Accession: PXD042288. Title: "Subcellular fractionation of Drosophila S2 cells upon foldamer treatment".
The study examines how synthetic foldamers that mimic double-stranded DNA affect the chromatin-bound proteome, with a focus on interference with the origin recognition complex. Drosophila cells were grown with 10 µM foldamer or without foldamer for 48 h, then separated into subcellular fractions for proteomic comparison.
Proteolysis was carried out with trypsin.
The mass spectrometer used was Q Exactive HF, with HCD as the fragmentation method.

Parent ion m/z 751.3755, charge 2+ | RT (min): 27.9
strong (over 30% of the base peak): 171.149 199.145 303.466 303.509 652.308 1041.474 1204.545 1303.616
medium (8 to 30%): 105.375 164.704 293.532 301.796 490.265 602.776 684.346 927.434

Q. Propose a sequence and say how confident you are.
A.
* VVVYNNEGHVESR (very high)

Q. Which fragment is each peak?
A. 171.149 -> a2 | 199.145 -> b2 | 490.265 -> y4 | 602.776 -> y10++ | 652.308 -> y11++ | 684.346 -> y6 | 927.434 -> y8 | 1041.474 -> y9 | 1204.545 -> y10 | 1303.616 -> y11

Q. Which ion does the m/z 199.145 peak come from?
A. Peak at m/z 199.145, assigned b2: the first 2 residues (VV), charge 1+.

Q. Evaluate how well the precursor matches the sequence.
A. The m/z calculates to 751.3733, so the error is +2.9 ppm.